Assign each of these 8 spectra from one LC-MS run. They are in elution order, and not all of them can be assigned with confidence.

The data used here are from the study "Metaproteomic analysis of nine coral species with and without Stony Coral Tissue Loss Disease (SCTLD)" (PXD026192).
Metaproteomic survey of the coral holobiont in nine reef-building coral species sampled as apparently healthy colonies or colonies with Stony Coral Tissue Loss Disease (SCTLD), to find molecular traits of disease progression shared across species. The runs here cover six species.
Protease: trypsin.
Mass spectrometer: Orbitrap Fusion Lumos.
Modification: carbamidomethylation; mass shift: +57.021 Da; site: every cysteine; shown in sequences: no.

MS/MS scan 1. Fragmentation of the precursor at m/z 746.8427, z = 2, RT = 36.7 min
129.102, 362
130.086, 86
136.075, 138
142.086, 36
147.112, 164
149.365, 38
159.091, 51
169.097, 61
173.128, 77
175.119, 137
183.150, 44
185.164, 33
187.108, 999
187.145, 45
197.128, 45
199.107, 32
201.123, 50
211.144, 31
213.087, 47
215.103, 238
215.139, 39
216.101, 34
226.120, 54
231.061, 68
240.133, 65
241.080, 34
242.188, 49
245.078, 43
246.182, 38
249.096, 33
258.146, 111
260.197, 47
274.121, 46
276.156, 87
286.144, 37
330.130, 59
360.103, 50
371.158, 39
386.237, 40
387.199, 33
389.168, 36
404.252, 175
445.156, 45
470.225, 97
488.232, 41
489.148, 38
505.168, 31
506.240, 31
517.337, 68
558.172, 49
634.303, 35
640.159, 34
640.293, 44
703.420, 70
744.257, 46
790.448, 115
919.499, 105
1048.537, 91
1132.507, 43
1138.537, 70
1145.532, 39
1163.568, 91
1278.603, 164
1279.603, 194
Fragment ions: no assignments
Leading candidate: unassigned

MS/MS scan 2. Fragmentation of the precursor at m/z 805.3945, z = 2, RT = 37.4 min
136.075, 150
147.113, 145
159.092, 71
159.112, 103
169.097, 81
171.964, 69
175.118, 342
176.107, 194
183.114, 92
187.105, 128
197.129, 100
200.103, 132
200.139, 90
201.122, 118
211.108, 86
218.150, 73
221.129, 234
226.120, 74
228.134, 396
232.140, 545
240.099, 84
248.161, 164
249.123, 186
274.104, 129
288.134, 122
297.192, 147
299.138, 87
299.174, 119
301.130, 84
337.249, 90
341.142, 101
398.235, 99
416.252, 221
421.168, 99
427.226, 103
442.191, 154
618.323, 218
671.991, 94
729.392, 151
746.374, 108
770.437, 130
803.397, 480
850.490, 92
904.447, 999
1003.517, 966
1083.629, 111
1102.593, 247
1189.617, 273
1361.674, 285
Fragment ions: [(175.118, "y1"), (183.114, "int. VT-18"), (201.122, "int. VT"), (221.129, "a2"), (232.140, "y2"), (249.123, "b2"), (274.104, "int. TGD"), (288.134, "b3-18"), (421.168, "b4"), (618.323, "y6"), (746.374, "y7"), (803.397, "y8"), (904.447, "y9"), (1003.517, "y10"), (1102.593, "y11"), (1189.617, "y12"), (1361.674, "y14")]
Leading candidate: FTGDSVVTGQGTIN[+0.9840]GR
Chance of being right: 98%
Backbone bonds with an ion: 10 of 15 | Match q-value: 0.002

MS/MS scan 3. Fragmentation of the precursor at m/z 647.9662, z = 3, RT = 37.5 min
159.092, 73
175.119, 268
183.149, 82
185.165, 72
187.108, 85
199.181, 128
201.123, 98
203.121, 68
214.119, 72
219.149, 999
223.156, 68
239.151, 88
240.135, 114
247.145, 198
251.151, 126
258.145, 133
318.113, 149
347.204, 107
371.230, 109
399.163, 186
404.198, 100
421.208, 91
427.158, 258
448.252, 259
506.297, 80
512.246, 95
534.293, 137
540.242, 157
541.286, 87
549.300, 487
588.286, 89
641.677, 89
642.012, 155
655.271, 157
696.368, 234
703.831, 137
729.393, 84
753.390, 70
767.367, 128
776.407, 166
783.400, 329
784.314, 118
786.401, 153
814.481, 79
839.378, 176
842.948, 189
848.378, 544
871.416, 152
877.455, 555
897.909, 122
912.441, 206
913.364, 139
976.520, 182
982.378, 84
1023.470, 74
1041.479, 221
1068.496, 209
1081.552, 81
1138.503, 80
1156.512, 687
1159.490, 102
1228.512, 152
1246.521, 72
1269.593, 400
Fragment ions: no assignments
Leading candidate: unassigned

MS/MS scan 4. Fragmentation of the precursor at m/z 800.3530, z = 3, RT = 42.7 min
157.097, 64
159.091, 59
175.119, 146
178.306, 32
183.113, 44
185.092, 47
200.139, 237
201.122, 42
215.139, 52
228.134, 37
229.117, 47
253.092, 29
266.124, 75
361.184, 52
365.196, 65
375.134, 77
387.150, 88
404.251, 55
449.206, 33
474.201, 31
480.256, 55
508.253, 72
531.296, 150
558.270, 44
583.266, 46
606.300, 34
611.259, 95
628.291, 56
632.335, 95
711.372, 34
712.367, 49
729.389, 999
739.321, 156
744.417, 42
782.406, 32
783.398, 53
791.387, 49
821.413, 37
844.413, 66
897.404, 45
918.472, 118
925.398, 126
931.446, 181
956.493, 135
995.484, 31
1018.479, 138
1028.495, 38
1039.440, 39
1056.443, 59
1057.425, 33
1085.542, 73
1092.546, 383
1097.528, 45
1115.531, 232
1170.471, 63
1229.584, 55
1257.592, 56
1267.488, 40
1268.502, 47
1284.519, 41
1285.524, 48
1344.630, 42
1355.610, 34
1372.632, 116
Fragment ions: no assignments
Leading candidate: unknown

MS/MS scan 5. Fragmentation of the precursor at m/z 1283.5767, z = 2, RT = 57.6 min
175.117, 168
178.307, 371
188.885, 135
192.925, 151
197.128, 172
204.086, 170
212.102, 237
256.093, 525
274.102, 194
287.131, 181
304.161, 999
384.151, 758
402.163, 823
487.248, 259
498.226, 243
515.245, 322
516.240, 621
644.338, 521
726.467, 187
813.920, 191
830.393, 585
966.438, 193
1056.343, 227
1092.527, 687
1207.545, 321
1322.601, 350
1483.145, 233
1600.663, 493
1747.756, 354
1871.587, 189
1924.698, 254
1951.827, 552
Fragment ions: [(175.117, "y1"), (256.093, "b3-18"), (274.102, "b3"), (287.131, "y2-17"), (304.161, "y2"), (384.151, "b4-18"), (402.163, "b4"), (498.226, "y4-18"), (516.240, "y4"), (644.338, "y5"), (830.393, "y7"), (1092.527, "y9")]
Leading candidate: DGTQVVGFFYDDEYVGEKPDER selected as M+1
Chance of being right: 90%
Backbone bonds with an ion: 8 of 21 | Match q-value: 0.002

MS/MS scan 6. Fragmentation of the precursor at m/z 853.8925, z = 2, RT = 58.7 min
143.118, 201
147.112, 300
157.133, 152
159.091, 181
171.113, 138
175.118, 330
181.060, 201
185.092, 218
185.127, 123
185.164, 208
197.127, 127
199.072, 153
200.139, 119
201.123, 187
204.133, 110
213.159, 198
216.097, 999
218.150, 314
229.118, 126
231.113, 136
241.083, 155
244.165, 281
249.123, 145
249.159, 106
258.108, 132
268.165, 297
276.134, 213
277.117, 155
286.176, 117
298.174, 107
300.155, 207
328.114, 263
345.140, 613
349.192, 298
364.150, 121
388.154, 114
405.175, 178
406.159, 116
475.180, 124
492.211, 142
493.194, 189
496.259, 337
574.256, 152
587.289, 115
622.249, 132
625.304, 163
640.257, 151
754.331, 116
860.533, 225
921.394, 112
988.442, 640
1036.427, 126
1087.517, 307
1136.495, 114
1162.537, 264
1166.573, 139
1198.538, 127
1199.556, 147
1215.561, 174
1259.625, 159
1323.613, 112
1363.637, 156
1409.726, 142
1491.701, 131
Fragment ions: no assignments
Leading candidate: unknown

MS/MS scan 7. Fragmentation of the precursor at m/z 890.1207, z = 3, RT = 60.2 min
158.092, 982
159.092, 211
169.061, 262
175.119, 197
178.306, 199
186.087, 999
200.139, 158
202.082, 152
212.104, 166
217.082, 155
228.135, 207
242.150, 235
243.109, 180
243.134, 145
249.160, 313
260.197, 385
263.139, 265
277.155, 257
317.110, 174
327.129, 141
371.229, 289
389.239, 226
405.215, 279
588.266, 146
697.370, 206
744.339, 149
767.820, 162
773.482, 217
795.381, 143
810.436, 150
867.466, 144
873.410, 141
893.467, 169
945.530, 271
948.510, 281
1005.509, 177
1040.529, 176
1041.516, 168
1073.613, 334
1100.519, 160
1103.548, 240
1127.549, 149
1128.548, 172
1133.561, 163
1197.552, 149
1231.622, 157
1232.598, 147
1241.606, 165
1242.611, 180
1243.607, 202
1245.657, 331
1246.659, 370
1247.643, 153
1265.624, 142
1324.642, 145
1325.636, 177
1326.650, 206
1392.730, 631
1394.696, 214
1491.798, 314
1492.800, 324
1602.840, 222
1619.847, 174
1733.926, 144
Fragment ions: no assignments
Leading candidate: unassigned

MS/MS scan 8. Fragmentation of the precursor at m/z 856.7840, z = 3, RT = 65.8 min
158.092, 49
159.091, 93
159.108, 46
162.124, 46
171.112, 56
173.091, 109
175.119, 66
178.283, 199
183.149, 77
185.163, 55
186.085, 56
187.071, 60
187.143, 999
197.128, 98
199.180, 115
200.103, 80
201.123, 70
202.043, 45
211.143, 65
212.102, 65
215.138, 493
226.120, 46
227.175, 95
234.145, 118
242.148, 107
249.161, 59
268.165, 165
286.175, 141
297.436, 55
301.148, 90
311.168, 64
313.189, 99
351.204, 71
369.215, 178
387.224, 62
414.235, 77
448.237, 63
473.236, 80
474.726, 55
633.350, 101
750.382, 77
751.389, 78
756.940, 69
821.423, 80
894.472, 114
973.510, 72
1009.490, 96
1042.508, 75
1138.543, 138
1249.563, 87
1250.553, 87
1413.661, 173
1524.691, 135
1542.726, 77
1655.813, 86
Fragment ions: [(173.091, "int. AT"), (187.143, "a2"), (197.128, "b2-18"), (199.180, "int. LL-28"), (200.103, "int. AQ"), (215.138, "b2"), (227.175, "int. LL"), (234.145, "y2"), (242.148, "int. QL"), (268.165, "b3-18"), (286.175, "b3"), (301.148, "int. TAQ"), (313.189, "int. AQL"), (369.215, "b4-18"), (387.224, "b4"), (414.235, "int. LTAQ"), (448.237, "y4"), (633.350, "y6"), (894.472, "y8"), (1009.490, "y9"), (1138.543, "y10"), (1249.563, "y11-17"), (1413.661, "y12"), (1524.691, "y13-17")]
Leading candidate: TLATLTAQLLQFQEDNFGKDVSK selected as M+1
Chance of being right: 90%
Backbone bonds with an ion: 10 of 22 | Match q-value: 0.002